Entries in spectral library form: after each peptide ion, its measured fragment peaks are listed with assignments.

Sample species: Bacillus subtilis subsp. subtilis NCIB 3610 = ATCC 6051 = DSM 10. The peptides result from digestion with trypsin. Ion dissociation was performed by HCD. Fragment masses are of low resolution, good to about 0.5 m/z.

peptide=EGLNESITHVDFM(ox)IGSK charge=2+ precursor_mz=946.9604
215.19 ... 289
216.09 ... 245
228.19 ... 255
234.13 ... 409 "y2"
244.08 ... 393
254.11 ... 194
258.14 ... 287
291.16 ... 999 "y3"
294.27 ... 226
299.24 ... 175
313.01 ... 309
314.04 ... 171
331.01 ... 189
339.15 ... 271
351.25 ... 201
357.14 ... 513
368.22 ... 170
369.13 ... 233
396.22 ... 368 "b4-18"
397.15 ... 190
404.15 ... 580 "y4"
407.20 ... 213
427.12 ... 220
428.18 ... 225
442.19 ... 172
452.13 ... 277
470.14 ... 231
478.22 ... 409
487.21 ... 211
498.24 ... 219
523.20 ... 351
525.25 ... 505 "b5-18 or y9^2+"
526.31 ... 191
541.26 ... 724
551.06 ... 222
567.37 ... 169
591.20 ... 352
594.10 ... 215
595.24 ... 194
612.17 ... 176 "b6-18"
634.31 ... 322
654.19 ... 478
690.33 ... 175
698.31 ... 318 "y6"
749.31 ... 371
765.22 ... 218
801.36 ... 239
813.25 ... 303 "y7"
848.29 ... 387
861.49 ... 239
883.30 ... 178
906.24 ... 503
912.34 ... 294 "y8"
915.08 ... 455
929.21 ... 374
938.18 ... 519 "precursor-18^2+"
985.47 ... 363
1049.52 ... 285 "y9"
1086.68 ... 557
1087.66 ... 196
1150.48 ... 460 "y10"
1172.58 ... 393
1173.61 ... 639
1195.46 ... 184 "b11"
Certainty: 99%

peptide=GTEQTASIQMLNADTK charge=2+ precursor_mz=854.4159
213.10 ... 275
228.23 ... 419
230.01 ... 331
240.13 ... 785
242.23 ... 643
248.14 ... 859 "y2"
252.15 ... 312
258.04 ... 597
270.04 ... 554 "b3-18"
277.65 ... 253
283.06 ... 427
283.99 ... 216
287.07 ... 299
288.18 ... 217
304.02 ... 308
311.21 ... 234
312.38 ... 260
316.24 ... 220
329.21 ... 308
337.13 ... 251
340.20 ... 221
341.16 ... 281
351.39 ... 204
353.16 ... 440
357.24 ... 291
359.27 ... 294
363.04 ... 474 "y3"
365.04 ... 207
380.19 ... 239
382.10 ... 209
391.18 ... 302
412.15 ... 288
416.04 ... 234 "b4"
434.27 ... 516 "y4"
452.14 ... 210
454.56 ... 205
463.06 ... 211
477.01 ... 301
477.87 ... 259
481.21 ... 347
500.11 ... 324 "b5-17"
529.30 ... 230
530.95 ... 244
548.05 ... 651 "y5"
570.54 ... 318
661.33 ... 817 "y6"
662.25 ... 225 "y6 isotope"
692.39 ... 204
723.98 ... 263
775.27 ... 205 "y7-17 or y14^2+"
792.15 ... 497 "y7"
822.29 ... 249
823.33 ... 262
836.36 ... 426
837.17 ... 210
903.23 ... 361
920.27 ... 705 "y8"
921.08 ... 296 "y8 isotope"
1033.45 ... 267 "y9"
1034.34 ... 429
1120.67 ... 999 "y10"
1121.45 ... 334
1191.72 ... 647 "y11"
1192.47 ... 349
Certainty: 99%

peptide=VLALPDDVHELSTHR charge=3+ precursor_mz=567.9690
213.21 ... 345 "b2"
215.15 ... 55
217.11 ... 181
225.19 ... 64
229.12 ... 50
239.05 ... 35
243.15 ... 34
245.12 ... 45
267.05 ... 40
284.19 ... 230 "b3"
285.19 ... 35
286.23 ... 50
298.09 ... 45
302.11 ... 98
312.27 ... 43
324.14 ... 53
326.06 ... 38
328.12 ... 172
340.14 ... 80
340.97 ... 33
370.15 ... 35
399.20 ... 71
413.25 ... 47 "y3"
421.14 ... 67
423.31 ... 32
427.19 ... 87
440.32 ... 121 "y7^2+"
441.16 ... 71
455.06 ... 64
469.13 ... 226
473.47 ... 33
489.63 ... 50
500.17 ... 85 "y4"
501.39 ... 37
530.10 ... 33
536.25 ... 54
540.24 ... 67
547.44 ... 93 "y9^2+"
550.16 ... 87
551.15 ... 33
559.43 ... 34
564.11 ... 45
595.57 ... 77
604.97 ... 57
613.22 ... 161 "y5"
621.05 ... 34
644.54 ... 79
653.44 ... 999 "y11^2+"
666.17 ... 39
670.35 ... 37
693.20 ... 52
710.00 ... 156 "y12^2+"
734.32 ... 66
735.44 ... 40
737.07 ... 121
742.27 ... 154 "y6"
743.38 ... 48 "y6 isotope"
745.54 ... 235 "y13^2+"
801.94 ... 39 "y14^2+"
833.30 ... 35
850.31 ... 55
879.37 ... 221 "y7"
880.37 ... 68 "y7 isotope"
945.49 ... 50
Certainty: 99%

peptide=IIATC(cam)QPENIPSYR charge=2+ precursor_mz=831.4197
214.21 ... 67
215.16 ... 96
218.11 ... 72
227.18 ... 330 "b2"
228.09 ... 48
243.11 ... 85
244.13 ... 105
259.18 ... 53
262.21 ... 108
285.22 ... 42
289.19 ... 163
298.20 ... 158 "b3"
308.09 ... 52
315.11 ... 153
318.14 ... 41
325.19 ... 141
326.27 ... 77
331.04 ... 149
341.06 ... 79
343.18 ... 74
356.18 ... 62
372.16 ... 215
390.17 ... 105
396.15 ... 59
399.23 ... 64 "b4"
400.07 ... 55
402.22 ... 48
410.26 ... 51
411.46 ... 44
414.17 ... 42
426.20 ... 80
437.12 ... 86
443.14 ... 81
459.09 ... 86
460.30 ... 58
461.19 ... 191
471.12 ... 75
488.11 ... 68
489.26 ... 209
501.14 ... 220
505.19 ... 63 "y4-17"
506.22 ... 70
522.27 ... 622 "y4"
523.36 ... 83 "y4 isotope"
543.24 ... 55
550.14 ... 62
572.16 ... 77
574.08 ... 52
581.19 ... 68
582.11 ... 45
589.07 ... 115
599.29 ... 170
614.23 ... 84
617.14 ... 354
635.14 ... 119
685.18 ... 51
749.38 ... 144 "y6"
767.37 ... 802 "b7-17"
813.32 ... 87
975.46 ... 999 "y8"
976.57 ... 203 "y8 isotope"
1086.47 ... 65 "y9-17"
1103.47 ... 175 "y9"
1104.37 ... 66 "y9 isotope"
Certainty: 99%

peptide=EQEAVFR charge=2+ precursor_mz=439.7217
201.05 ... 60
212.13 ... 223
213.16 ... 49
221.07 ... 30
223.06 ... 141
224.09 ... 42
234.17 ... 37
240.10 ... 682 "b2-18"
241.12 ... 205
242.05 ... 32
247.15 ... 32
249.10 ... 66
251.17 ... 38
256.11 ... 69
258.11 ... 73 "b2"
267.13 ... 44
282.18 ... 30
288.21 ... 37
294.07 ... 35
300.22 ... 39
305.15 ... 199 "y2-17"
306.15 ... 59
308.24 ... 55
312.09 ... 64
322.17 ... 999 "y2"
323.09 ... 170
324.10 ... 39
327.17 ... 89
339.22 ... 34
341.18 ... 56
352.06 ... 231
353.03 ... 42
357.36 ... 42
365.18 ... 33
366.43 ... 128
369.11 ... 313 "b3-18"
370.14 ... 37
373.03 ... 52
375.20 ... 40
377.10 ... 128
378.09 ... 39
386.79 ... 261
395.23 ... 46
404.14 ... 43 "y3-17"
405.16 ... 53
412.10 ... 34
413.40 ... 33
421.20 ... 508 "y3"
422.31 ... 171 "y3 isotope"
423.12 ... 67
430.90 ... 79
436.34 ... 81
476.04 ... 31
492.23 ... 682 "y4"
493.28 ... 124 "y4 isotope"
499.17 ... 30
603.21 ... 142 "y5-18"
604.13 ... 53 "y5-18 isotope"
621.23 ... 927 "y5"
622.25 ... 164 "y5 isotope"
714.28 ... 73
732.21 ... 141
733.41 ... 34
749.30 ... 37 "y6"
Certainty: 99%

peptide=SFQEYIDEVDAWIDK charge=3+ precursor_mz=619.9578
201.10 ... 193
207.05 ... 618 "a2"
215.05 ... 203
229.12 ... 436
230.20 ... 234
235.10 ... 346 "b2"
243.05 ... 260
244.09 ... 198
245.11 ... 527
258.10 ... 373
260.18 ... 197
261.11 ... 260
262.17 ... 446 "y2"
290.16 ... 201
314.40 ... 256
344.11 ... 210
358.05 ... 195
363.04 ... 236 "b3"
372.20 ... 254
373.10 ... 333
374.14 ... 225
375.14 ... 462 "y3"
421.18 ... 218
437.16 ... 383
438.14 ... 279
445.24 ... 231
473.17 ... 319
474.14 ... 313
486.17 ... 194
489.10 ... 211
490.36 ... 201
491.19 ... 221
492.08 ... 553 "b4"
521.10 ... 203
561.19 ... 550 "y4"
565.15 ... 435
566.12 ... 227
574.20 ... 254
584.05 ... 194
585.06 ... 207
592.15 ... 371
602.19 ... 635 "y10^2+"
603.29 ... 358
632.22 ... 518 "y5"
655.16 ... 357 "b5"
656.23 ... 214
672.44 ... 257
696.18 ... 229
747.23 ... 999 "y6"
748.21 ... 683
749.19 ... 229
753.30 ... 942
754.35 ... 436
755.27 ... 192
760.32 ... 207
846.31 ... 291 "y7"
847.31 ... 233
859.44 ... 293
882.35 ... 834
883.39 ... 520
884.28 ... 203
981.33 ... 264
1090.45 ... 208 "y9"
1091.52 ... 284
Certainty: 99%